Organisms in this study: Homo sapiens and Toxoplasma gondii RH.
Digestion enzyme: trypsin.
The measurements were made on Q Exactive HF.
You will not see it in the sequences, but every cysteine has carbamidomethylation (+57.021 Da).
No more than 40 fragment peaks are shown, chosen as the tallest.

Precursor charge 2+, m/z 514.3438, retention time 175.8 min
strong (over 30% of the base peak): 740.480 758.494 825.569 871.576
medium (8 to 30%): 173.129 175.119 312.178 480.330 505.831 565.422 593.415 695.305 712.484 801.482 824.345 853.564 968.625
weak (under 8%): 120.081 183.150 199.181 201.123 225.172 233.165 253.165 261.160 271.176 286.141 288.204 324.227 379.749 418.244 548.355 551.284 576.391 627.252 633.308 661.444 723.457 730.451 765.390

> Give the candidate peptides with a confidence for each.
RLPLIFLR
Est. probability: 0.99
Alternatives: none found

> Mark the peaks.
  120.08 F immonium
  175.12 y_1+
  233.17 int(IF-CO)
  253.17 b_2-NH3+
  261.16 int(IF)
  271.18 y_2-NH3+
  288.20 y_2+
  324.23 int(LPL)
  379.75 y_6++
  418.24 y_3-NH3+
  480.33 b_4+
  505.83 precursor-NH3++
  548.36 y_4+
  565.42 a_5+
  576.39 b_5-NH3+
  593.42 b_5+
  661.44 y_5+
  712.48 a_6+
  723.46 b_6-NH3+
  740.48 b_6+
  758.49 y_6+
  825.57 a_7+
  853.56 b_7+
  871.58 y_7+

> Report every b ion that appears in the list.
b4, b5, b6 and b7.

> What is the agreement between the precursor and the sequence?
Error +2.7 ppm vs. calculated m/z 514.3424.